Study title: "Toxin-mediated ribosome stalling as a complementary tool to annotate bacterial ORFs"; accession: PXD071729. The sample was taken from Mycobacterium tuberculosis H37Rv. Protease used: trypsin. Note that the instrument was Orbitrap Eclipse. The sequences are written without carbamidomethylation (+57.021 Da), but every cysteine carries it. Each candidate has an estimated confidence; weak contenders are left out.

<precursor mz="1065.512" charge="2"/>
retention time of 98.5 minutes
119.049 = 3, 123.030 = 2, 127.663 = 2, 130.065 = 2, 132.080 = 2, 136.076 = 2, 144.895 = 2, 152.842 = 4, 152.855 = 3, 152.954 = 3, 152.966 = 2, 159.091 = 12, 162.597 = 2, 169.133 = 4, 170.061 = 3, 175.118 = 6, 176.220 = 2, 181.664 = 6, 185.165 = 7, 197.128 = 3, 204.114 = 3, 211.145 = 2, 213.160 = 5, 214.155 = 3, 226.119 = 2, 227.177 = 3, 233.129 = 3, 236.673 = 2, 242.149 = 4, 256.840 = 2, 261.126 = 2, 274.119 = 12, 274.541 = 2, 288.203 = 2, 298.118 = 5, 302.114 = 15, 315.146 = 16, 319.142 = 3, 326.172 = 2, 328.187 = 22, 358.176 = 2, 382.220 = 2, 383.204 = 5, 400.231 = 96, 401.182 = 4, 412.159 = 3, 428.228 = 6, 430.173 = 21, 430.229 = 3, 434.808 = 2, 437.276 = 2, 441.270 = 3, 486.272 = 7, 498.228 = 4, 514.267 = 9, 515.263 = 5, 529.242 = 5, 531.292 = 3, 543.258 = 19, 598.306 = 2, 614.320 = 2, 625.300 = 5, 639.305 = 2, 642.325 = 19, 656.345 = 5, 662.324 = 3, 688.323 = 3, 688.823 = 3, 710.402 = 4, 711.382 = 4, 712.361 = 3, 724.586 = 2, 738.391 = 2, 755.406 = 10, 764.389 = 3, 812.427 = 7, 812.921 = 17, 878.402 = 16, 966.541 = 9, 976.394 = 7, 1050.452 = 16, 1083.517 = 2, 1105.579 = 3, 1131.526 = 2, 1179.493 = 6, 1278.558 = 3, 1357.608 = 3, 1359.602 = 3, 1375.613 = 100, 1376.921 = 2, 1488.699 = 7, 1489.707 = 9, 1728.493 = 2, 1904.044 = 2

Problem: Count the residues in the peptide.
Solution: It has 18 residues.

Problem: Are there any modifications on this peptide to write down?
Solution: Modifications to report: none.

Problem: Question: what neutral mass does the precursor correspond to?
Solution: Computed: 2129.009 Da. Method: (m/z − 1.00728) × 2.

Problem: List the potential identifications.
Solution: LVDWQIPVEGDSEFDPQR
Reliability: 0.99

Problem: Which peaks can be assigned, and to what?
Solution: 159.091 -> immonium W, 169.133 -> int(PV-CO), 175.118 -> y1+, 185.165 -> a2+, 197.128 -> int(PV), 211.145 -> int(IP), 213.160 -> b2+, 214.155 -> int(QI-CO), 226.119 -> int(PQ), 242.149 -> int(QI), 274.119 -> int(DW-CO), 302.114 -> int(DW), 315.146 -> int(WQ), 326.172 -> int(PVE), 328.187 -> b3+, 382.220 -> y3-H2O+, 383.204 -> y3-NH3+, 400.231 -> y3+, 401.182 -> int(VDW), 428.228 -> int(WQI), 430.173 -> int(DWQ), 486.272 -> a4+, 498.228 -> y4-NH3+, 514.267 -> b4+, 515.263 -> y4+, 529.242 -> int(VDWQ), 543.258 -> int(DWQI), 625.300 -> b5-NH3+, 642.325 -> b5+, 662.324 -> y5+, 755.406 -> b6+, 878.402 -> y7+, 976.394 -> y8-NH3+, 1050.452 -> y9+, 1179.493 -> y10+, 1278.558 -> y11+, 1357.608 -> y12-H2O+, 1375.613 -> y12+, 1488.699 -> y13+, 1489.707 -> y13+ M+1

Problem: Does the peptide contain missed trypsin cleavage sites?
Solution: No, none.

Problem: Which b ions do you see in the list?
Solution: b2, b3, b4, b5 and b6.

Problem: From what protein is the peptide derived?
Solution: Putative S-adenosyl-L-methionine-dependent methyltransferase Rv0830 (Rv0830, P9WFI3), residues 57 to 74.

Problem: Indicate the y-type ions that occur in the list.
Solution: y1, y3, y4, y5, y7, y9, y10, y11, y12 and y13.